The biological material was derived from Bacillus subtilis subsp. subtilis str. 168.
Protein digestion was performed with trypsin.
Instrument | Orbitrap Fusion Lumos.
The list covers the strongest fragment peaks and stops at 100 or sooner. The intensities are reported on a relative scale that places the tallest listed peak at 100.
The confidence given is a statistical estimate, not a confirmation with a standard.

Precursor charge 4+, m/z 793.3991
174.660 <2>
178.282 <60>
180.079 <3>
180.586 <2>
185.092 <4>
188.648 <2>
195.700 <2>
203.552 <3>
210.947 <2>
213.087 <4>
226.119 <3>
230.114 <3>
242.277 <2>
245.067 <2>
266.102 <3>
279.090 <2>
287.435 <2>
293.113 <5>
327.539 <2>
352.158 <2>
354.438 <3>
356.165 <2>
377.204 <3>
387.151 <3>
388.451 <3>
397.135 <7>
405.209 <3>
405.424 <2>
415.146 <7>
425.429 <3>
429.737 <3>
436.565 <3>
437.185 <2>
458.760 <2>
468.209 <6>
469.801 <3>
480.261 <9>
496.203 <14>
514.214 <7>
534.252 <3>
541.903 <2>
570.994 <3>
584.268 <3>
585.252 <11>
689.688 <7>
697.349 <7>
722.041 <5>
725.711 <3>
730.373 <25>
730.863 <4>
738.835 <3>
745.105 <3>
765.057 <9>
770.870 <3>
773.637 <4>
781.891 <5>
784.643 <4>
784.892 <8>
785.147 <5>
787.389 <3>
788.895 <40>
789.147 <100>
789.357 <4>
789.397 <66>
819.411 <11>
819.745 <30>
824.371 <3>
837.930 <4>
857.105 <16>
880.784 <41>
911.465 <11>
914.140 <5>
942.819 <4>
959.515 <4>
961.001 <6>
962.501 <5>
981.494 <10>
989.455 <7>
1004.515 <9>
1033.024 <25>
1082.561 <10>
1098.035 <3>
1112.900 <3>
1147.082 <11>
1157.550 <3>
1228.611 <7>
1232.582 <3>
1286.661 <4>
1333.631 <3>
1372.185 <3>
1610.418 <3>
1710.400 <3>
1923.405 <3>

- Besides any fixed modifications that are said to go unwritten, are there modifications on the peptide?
  No, none to report.

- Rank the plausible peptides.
  QTDSVALYEVGSVFLTKEEDTKPVETER, 99%

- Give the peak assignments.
  precursor-NH3++++	789.15
precursor-NH3++++ M+1	789.40
y23+++	880.78
precursor-H2O++++	788.90
y21+++ M+1	819.75
y6	730.37
y18++	1033.02
y22+++	857.11
y21+++	819.41
b6-NH3	585.25
y15++	911.47
y20++	1147.08
y19++	1082.56
y8++	480.26
y17++	1004.52
y20+++	765.06
b5-NH3	514.21
b9-H2O	989.46
b4-NH3	415.15
y21++	1228.61
b7-H2O	697.35
y16++	961.00
y19+++	722.04
int. YE	293.11
y8	959.52
b2-NH3	213.09
y14++	837.93
y25+++	942.82
y12++	730.86
b6-H2O	584.27
y4	534.25
y7++	429.74
b2	230.11
y3	405.21
b12-H2O	1232.58

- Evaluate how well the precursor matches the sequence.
  The m/z should be 793.3989 in theory, so the error is +0.2 ppm.

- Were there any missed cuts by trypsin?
  1 missed: after K17.

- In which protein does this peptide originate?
  Phenylalanine--tRNA ligase beta subunit (pheT, P17922), residues 572 to 599.

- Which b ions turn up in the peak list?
  b2.